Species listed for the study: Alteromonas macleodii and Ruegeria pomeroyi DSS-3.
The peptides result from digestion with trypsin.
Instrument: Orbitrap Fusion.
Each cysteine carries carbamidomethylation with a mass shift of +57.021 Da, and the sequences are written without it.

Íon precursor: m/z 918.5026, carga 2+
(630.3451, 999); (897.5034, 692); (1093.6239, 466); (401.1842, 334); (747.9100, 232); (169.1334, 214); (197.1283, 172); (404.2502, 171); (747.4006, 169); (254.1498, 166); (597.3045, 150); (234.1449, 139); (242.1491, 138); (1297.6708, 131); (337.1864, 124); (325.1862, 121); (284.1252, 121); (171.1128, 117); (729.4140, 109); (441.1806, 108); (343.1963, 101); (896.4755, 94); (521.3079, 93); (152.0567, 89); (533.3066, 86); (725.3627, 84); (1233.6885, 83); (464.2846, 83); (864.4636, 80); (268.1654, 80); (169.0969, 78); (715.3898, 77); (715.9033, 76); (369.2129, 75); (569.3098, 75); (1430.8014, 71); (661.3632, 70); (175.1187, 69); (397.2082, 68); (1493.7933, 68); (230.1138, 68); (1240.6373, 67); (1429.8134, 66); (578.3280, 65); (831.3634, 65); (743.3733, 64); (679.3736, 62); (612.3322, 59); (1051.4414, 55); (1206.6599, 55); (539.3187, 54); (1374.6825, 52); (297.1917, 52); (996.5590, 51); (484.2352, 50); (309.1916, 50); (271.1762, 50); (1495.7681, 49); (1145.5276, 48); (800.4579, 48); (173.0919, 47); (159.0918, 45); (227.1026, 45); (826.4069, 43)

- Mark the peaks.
  * 234.1449 = y2
* 404.2502 = y4
* 630.3451 = y6
* 729.4140 = y7
* 800.4579 = y8
* 897.5034 = y9
* 996.5590 = y10
* 1093.6239 = y11
* 1297.6708 = y13
* 1493.7933 = y15
* 747.4006 = y15++
* 171.1128 = b2
* 242.1491 = b3
* 343.1963 = b4
* 539.3187 = b6
* 743.3733 = b8
* 1206.6599 = b13
* 612.3322 = y6-H2O
* 1233.6885 = y13-CH4SO
* 325.1862 = b4-H2O
* 521.3079 = b6-H2O
* 578.3280 = b7-H2O
* 679.3736 = b8-CH4SO
* 725.3627 = b8-H2O
* 169.0969 = PA internal
* 169.1334 = PV-CO internal
* 173.0919 = AT internal
* 197.1283 = PV internal
* 227.1026 = PE internal
* 230.1138 = GAT internal
* 254.1498 = PVG internal
* 268.1654 = VPA internal
* 284.1252 = PEG internal
* 369.2129 = ATPV internal
* 397.2082 = AVPE internal
* 401.1842 = PVGM[+15.9949] internal
* 464.2846 = PVPAV internal
* 597.3045 = PVGM[+15.9949]PV internal

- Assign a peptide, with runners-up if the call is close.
  LGATPVGM[+15.9949]PVPAVPEGLSK - confident, 99%

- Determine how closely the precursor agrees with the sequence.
  m/z calculated: 918.5004. Resulting error: +2.4 ppm.